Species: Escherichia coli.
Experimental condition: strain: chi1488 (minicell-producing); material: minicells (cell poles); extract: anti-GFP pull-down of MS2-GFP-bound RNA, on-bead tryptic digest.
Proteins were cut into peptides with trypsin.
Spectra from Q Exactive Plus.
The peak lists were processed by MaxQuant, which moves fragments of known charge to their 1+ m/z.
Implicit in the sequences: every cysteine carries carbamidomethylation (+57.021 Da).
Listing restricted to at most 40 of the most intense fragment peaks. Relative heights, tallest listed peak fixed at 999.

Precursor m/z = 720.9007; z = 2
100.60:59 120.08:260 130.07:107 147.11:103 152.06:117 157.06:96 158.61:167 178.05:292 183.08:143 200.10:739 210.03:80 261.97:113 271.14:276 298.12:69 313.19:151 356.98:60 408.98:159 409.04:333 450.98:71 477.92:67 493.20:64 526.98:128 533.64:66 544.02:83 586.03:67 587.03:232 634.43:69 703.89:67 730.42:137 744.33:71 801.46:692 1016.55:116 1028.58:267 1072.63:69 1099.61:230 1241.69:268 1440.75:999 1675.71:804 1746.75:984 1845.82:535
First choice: AQAAANIAQLTVNR, highly likely, 90%
Elemental formula: C60H105N21O20
Share of listed intensity explained: 31%
Cleavages seen: 6 of 13
Species: Escherichia coli
Observed mass: 1439.787 Da
Peak assignments:
| m/z | ion |
|---|---|
| 183.08 | b2-NH3 |
| 200.10 | b2 |
| 271.14 | b3 |
| 313.19 | internal IAQ |
| 730.42 | y6 |
| 801.46 | y7 |
| 1028.58 | y9 |
| 1099.61 | y10 |
| 1241.69 | y12 |